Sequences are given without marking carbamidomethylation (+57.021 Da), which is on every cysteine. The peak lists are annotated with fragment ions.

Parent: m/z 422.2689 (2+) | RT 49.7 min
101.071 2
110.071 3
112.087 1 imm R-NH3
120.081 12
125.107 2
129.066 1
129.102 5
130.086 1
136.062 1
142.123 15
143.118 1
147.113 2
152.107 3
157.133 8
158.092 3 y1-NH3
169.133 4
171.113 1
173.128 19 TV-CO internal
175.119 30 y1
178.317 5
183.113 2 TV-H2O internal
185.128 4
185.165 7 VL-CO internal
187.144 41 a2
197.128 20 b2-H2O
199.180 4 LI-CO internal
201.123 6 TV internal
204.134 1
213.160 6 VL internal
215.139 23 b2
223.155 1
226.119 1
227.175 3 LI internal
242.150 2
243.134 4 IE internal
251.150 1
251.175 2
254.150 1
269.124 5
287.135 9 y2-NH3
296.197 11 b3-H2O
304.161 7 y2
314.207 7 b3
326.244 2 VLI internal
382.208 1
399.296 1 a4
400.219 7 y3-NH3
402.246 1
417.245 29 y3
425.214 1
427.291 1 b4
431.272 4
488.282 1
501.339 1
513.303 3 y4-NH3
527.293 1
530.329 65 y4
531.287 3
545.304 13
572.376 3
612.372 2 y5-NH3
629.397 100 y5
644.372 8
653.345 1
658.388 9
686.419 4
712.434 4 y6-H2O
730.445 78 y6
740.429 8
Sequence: ITVLIER (prob. 85%) or LTVLLER (prob. 5%) or LTVILER (prob. 5%)
I/L variants: identical fragment masses.
Modified residues: none; Calculated monoisotopic mass: 842.5226 Da; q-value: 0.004; Termini: one end was not made by the enzyme; Stretches of unproven order: none

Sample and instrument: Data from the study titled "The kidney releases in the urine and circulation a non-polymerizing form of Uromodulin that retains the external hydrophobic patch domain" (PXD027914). Conditions of this sample: organism: Homo sapiens; method: Orbitrap Fusion Lumos, trypsin digest, EThcD. Proteolysis: trypsin. The fragments were produced by HCD.